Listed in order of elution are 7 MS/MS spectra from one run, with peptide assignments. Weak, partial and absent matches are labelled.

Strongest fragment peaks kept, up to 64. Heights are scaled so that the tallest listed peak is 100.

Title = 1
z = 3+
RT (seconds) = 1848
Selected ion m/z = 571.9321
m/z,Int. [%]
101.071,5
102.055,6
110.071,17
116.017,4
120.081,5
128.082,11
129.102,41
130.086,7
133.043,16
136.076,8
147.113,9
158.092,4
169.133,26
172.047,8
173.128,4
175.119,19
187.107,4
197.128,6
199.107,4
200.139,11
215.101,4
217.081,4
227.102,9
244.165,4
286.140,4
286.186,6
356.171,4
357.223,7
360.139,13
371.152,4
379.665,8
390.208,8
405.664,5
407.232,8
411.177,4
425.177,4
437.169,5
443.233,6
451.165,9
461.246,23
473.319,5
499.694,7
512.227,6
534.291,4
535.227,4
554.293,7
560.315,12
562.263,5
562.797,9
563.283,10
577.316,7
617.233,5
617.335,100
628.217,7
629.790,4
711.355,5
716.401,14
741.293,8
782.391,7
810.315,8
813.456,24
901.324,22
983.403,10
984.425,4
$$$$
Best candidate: IC[+57.0215]HTNN[+0.9840]C[+57.0215]PVGVASQR
Assignment confidence: 55%
Lower-ranked matches: IC[+57.0215]HTN[+0.9840]NC[+57.0215]PVGVASQR 40%
Positional isomers that this scan does not fully resolve.
Protein match: glutamate synthase (ferredoxin) (AXG93_3217s1470, A0A176VWF3)
Protein positions: 1263-1277
Assigned peaks, taking the likeliest candidate: 101.07: imm Q, 110.07: imm H, 133.04: imm C(cam), 158.09: y(1)-NH3, 169.13: int PV-CO, 175.12: y(1), 197.13: int PV, 371.15: b(6)(2+), 390.21: y(3), 407.23: y(8)(2+), 411.18: b(3), 443.23: y(4)-H2O, 451.17: b(7)(2+), 461.25: y(4), 499.69: b(8)(2+), 512.23: b(4), 560.32: y(5), 617.34: y(6), 716.40: y(7), 741.29: b(6), 813.46: y(8), 901.32: b(7)

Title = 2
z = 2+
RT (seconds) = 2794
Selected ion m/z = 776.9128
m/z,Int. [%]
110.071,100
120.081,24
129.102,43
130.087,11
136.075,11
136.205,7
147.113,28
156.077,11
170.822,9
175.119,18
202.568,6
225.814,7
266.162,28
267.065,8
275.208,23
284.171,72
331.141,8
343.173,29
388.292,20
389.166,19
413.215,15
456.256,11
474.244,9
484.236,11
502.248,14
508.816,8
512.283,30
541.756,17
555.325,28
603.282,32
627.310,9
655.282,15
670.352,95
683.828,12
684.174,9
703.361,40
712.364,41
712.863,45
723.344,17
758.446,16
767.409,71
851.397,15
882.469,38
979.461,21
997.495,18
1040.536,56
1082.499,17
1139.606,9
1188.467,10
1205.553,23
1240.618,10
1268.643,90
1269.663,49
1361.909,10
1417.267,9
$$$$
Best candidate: RADIVN[+0.9840]GVVDVEHK isolated at M+1
Assignment confidence: 90%
PTMs: deamidation on N6
Formula: C66H110N20O23
Intensity explained: 59%
Residues whose order the peaks leave open: R1-D3, G7-V9
Assigned peaks: 110.07: imm H, 129.10: y(1)-H2O, 130.09: y(1)-NH3, 147.11: y(1), 266.16: y(2)-H2O, 284.17: y(2), 343.17: b(3), 413.22: y(3), 456.26: b(4), 512.28: y(4), 555.33: b(5), 627.31: y(5), 670.35: b(6), 703.36: b(13)(2+), 767.41: parent-H2O(2+), 882.47: y(8), 997.50: y(9), 1040.54: b(10), 1139.61: b(11), 1268.64: b(12)

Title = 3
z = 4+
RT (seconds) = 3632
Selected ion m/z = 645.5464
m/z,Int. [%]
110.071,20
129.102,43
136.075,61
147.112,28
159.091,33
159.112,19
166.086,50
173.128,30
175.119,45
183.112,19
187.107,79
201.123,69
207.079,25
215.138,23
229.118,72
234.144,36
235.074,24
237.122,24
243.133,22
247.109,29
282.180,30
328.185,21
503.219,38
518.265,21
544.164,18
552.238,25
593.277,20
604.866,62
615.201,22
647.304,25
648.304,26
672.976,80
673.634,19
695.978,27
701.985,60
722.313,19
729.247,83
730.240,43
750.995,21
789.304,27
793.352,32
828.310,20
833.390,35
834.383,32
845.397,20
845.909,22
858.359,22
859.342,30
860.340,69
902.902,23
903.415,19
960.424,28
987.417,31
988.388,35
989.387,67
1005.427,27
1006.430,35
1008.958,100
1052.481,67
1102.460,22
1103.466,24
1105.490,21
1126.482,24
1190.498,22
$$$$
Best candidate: IDVM[+15.9949]SPDDTLRPEHYAETEESK isolated at M+1
Assignment confidence: 99%
PTMs: oxidation on M4
Formula: C108H168N28O43S
Intensity explained: 35%
Residues whose order the peaks leave open: I1-D2, T9-Y15, T18-E20
Assigned peaks: 110.07: imm H, 129.10: y(1)-H2O, 136.08: imm Y, 147.11: y(1), 201.12: a(2), 229.12: b(2), 234.14: y(2), 328.19: b(3), 593.28: y(5), 672.98: y(17)(3+), 701.99: y(18)(3+), 722.31: y(6), 751.00: y(19)(3+), 793.35: y(7), 845.40: y(14)(2+), 960.42: y(16)(2+), 1008.96: y(17)(2+), 1052.48: y(18)(2+)

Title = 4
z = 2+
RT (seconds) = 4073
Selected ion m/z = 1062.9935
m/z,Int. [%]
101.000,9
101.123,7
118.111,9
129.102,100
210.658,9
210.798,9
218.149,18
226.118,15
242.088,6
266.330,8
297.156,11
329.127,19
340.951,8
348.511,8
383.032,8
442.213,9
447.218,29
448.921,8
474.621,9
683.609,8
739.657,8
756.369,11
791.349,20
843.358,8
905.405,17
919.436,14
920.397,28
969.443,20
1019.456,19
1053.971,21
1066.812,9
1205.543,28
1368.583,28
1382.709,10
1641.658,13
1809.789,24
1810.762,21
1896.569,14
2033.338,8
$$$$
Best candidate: ADKPAC[+57.0215]LYWVETQDGGDAK isolated at M+1
Assignment confidence: 99%
PTMs: carbamidomethylation on C6
Formula: C92H138N24O32S
Intensity explained: 66%
Residues whose order the peaks leave open: A1-D2, P4-L7, T12-D14, G15-D17, A18-K19
Assigned peaks: 129.10: y(1)-H2O, 218.15: y(2), 297.16: b(3)-H2O, 329.13: int PAC[+57.0215], 442.21: int PAC[+57.0215]L, 447.22: y(5), 756.37: b(7), 791.35: y(8), 905.41: y(16)(2+), 919.44: b(8), 920.40: y(9), 969.44: y(17)(2+), 1019.46: y(10), 1053.97: parent-NH3(2+), 1205.54: y(11), 1368.58: y(12), 1809.79: y(16)

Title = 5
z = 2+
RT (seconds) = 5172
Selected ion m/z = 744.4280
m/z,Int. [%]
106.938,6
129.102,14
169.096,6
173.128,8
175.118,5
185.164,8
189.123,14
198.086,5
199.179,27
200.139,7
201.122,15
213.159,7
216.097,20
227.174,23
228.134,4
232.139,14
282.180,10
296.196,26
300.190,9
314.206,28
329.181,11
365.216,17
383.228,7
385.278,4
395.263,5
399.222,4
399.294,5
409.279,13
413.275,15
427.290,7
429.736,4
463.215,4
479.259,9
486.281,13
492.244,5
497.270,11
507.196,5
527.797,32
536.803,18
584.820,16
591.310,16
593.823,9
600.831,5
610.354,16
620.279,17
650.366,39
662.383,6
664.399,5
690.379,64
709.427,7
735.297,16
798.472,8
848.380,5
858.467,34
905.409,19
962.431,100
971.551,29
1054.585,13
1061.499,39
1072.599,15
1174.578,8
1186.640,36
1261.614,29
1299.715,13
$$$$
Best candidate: KYAEVVPALTNLVA
Assignment confidence: 99%
PTMs: none
Formula: C69H114N16O20
Intensity explained: 47%
Residues whose order the peaks leave open: K1-E4, P7-A8, V13-A14
Assigned peaks: 189.12: y(2), 282.18: int PAL, 296.20: int VVP, 329.18: int LTN, 383.23: int PALT, 399.22: y(4)-NH3, 429.74: b(8)(2+), 463.22: int YAEV, 486.28: b(9)(2+), 492.24: b(4), 497.27: int PALTN, 527.80: b(10)-H2O(2+), 536.80: b(10)(2+), 584.82: b(11)-H2O(2+), 591.31: b(5), 593.82: b(11)(2+), 610.35: int PALTNL, 650.37: b(12)(2+), 662.38: a(6), 690.38: b(6), 798.47: y(8), 858.47: b(8), 971.55: b(9), 1054.59: b(10)-H2O, 1072.60: b(10), 1186.64: b(11), 1299.72: b(12)

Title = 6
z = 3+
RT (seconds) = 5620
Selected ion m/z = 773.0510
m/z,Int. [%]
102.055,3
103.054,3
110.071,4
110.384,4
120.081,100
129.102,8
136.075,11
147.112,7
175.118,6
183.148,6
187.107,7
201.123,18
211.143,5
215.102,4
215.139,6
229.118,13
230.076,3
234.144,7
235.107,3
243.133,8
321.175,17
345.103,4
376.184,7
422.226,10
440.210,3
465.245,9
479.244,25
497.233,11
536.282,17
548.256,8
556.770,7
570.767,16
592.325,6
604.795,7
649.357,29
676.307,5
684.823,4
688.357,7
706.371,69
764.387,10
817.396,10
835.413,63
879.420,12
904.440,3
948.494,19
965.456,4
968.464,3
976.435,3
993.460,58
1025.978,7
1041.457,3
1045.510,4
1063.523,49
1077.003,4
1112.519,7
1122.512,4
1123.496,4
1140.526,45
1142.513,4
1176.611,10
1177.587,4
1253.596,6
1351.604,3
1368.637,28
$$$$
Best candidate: DVLHAIDDNFLDIEGGLGTSSK isolated at M+1
Assignment confidence: 99%
PTMs: none
Formula: C100H158N26O37
Intensity explained: 85%
Protein match: L-threonate dehydrogenase (AXG93_4888s1040, A0A176VKK1)
Protein positions: 202-223
Residues whose order the peaks leave open: D1-V2, L3-H4, I6-D7
Assigned peaks: 102.06: imm E, 110.07: imm H, 120.08: imm F, 129.10: y(1)-H2O, 147.11: y(1), 187.11: a(2), 201.12: int ID-CO, 215.10: b(2), 215.14: int IE-CO, 229.12: int ID, 230.08: int DN, 234.14: y(2), 243.13: int IE, 321.18: y(3), 345.10: int DDN, 376.18: int FLD, 422.23: y(4), 440.21: b(8)(2+), 465.25: b(4), 479.24: y(5), 497.23: b(9)(2+), 536.28: b(5), 570.77: b(10)(2+), 592.33: y(6), 676.31: b(12)-NH3(2+), 684.82: b(12)(2+), 688.36: y(8)-H2O, 706.37: y(8), 764.39: b(7), 817.40: y(9)-H2O, 835.41: y(9), 879.42: b(8), 948.49: y(10), 976.44: b(9)-NH3, 993.46: b(9), 1045.51: y(11)-H2O, 1063.52: y(11), 1077.00: b(21)-NH3(2+), 1122.51: b(10)-H2O, 1123.50: b(10)-NH3, 1140.53: b(10), 1176.61: y(12), 1351.60: b(12)-NH3, 1368.64: b(12)

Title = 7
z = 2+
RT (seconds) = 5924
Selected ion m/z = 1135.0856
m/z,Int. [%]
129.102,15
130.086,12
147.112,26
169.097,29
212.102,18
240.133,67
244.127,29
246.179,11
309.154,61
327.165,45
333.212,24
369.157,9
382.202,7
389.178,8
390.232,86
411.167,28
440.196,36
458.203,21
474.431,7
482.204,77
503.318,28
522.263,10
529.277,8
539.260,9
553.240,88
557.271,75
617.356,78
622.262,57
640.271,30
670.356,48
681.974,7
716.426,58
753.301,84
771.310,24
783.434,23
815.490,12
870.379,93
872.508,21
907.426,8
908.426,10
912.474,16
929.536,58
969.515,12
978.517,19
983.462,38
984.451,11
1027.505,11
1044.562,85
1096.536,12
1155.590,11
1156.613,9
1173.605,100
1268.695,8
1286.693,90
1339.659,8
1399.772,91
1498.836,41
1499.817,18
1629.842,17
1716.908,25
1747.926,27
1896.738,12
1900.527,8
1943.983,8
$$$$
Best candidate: C[+39.9949]AVPAASMVLLEDGGVVNIGSVK
Assignment confidence: 70%
Assigned peaks: 129.10: y(1)-H2O, 130.09: y(1)-NH3, 147.11: y(1), 169.10: int PA, 240.13: int PAA, 244.13: int GSV, 246.18: y(2), 327.17: int PAAS, 333.21: y(3), 390.23: y(4), 411.17: b(4), 458.20: int PAASM, 482.20: b(5), 503.32: y(5), 553.24: b(6), 557.27: int PAASMV, 617.36: y(6), 622.26: b(7)-H2O, 640.27: b(7), 716.43: y(7), 753.30: b(8)-H2O, 771.31: b(8), 815.49: y(8), 870.38: b(9), 872.51: y(9), 929.54: y(10), 969.52: y(20)-H2O(2+), 978.52: y(20)(2+), 983.46: b(10), 1044.56: y(11), 1155.59: y(12)-H2O, 1173.61: y(12), 1286.69: y(13), 1399.77: y(14), 1498.84: y(15), 1716.91: y(17)

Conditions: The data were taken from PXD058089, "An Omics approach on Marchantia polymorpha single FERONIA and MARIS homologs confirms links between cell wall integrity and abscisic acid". Taxonomy: Marchantia polymorpha. Sample details: run type: fraction series; material: thallus with rhizoids; pooled conditions: Tak-1, Tak-2, Mpfer-1, Mpmri-1; extract: strong cation exchange fractionation; fraction: SCX fraction 7. Peptides were generated by digestion with trypsin. The measurements used Q Exactive Plus as the mass spectrometer and HCD for fragmentation.